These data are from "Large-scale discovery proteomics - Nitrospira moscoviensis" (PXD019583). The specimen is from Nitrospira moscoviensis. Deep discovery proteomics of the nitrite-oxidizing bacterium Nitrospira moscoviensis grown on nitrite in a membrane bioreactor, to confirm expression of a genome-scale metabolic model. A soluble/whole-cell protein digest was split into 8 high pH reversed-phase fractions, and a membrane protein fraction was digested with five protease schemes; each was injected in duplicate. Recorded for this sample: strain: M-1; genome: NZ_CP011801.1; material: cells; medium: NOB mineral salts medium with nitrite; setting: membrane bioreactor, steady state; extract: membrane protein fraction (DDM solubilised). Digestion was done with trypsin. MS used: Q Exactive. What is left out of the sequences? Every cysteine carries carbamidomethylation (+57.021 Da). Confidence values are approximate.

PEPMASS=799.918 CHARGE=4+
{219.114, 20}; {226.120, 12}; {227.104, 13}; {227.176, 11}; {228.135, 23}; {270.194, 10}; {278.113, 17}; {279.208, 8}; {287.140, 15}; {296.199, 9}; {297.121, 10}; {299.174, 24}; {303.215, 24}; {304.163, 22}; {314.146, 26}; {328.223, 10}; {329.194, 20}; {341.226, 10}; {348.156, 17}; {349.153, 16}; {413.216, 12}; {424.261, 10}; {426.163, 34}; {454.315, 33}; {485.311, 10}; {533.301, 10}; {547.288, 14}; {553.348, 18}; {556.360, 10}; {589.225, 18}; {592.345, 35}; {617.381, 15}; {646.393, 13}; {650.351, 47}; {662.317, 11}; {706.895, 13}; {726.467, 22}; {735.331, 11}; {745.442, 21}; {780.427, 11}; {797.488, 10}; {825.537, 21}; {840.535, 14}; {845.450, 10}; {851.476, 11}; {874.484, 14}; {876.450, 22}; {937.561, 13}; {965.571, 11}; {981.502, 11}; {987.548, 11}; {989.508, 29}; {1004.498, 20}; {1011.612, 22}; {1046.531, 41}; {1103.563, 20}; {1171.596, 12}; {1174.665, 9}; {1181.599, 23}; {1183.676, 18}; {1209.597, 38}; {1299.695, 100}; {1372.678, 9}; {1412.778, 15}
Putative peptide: IRLAYQEDGYYNAQVIPVVQTLDEDRK
Posterior probability: 99%
Modified residues: none | Elemental formula: C142H222N38O46 | Calculated monoisotopic mass: 3195.6200 Da | Share of listed intensity explained: 55% | Bonds covered: 17 of 26 | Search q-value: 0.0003 | From protein: Outer membrane protein assembly factor BamA (NITMOv2_3540, A0A0K2GH52) | Residues: 156-182 | Precursor neutral mass: 3195.643 Da | Residues the ladder does not order: I1-R2, L3-A4, N12-V15, P17-V18, T21-L22, E24-D25, R26-K27
Explained peaks:
| m/z | ion |
|---|---|
| 1299.70 | y11 |
| 650.35 | y11++ |
| 1046.53 | b9 |
| 1209.60 | b10 |
| 454.32 | b4 |
| 989.51 | b8 |
| 314.15 | int. NAQ |
| 299.17 | int. AQV |
| 303.22 | y2 |
| 228.14 | int. QV |
| 1181.60 | a10 |
| 876.45 | y7 |
| 745.44 | b6 |
| 1103.56 | y9 |
| 1004.50 | y8 |
| 278.11 | int. YN |
| 349.15 | int. YNA |
| 617.38 | b5 |
| 1412.78 | y12 |
| 874.48 | b7 |
| 547.29 | y4 |
| 706.90 | y12++ |
| 413.22 | int. NAQV |
| 662.32 | y5 |
| 735.33 | b12-NH3++ |
| 270.19 | b2 |
| 296.20 | int. PVV |
| 1372.68 | b11 |